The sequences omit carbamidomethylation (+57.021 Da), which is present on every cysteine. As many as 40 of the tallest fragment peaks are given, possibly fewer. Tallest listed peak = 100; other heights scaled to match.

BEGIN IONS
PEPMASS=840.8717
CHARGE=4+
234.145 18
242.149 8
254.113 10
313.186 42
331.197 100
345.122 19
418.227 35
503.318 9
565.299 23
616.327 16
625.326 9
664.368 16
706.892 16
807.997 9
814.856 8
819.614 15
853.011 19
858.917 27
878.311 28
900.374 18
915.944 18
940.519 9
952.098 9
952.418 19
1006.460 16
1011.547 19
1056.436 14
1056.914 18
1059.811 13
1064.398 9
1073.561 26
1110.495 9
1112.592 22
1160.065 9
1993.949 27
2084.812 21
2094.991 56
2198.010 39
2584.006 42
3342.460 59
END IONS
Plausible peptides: unknown
Observed mass: 3359.458 Da

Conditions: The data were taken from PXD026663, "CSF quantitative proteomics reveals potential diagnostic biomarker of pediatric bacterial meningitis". Sample from Homo sapiens. Sample conditions: material: cerebrospinal fluid. Peptides were produced with trypsin as the protease. Note that the instrument was Q Exactive. Fragment peaks have been charge-reduced to 1+ wherever their charge could be determined.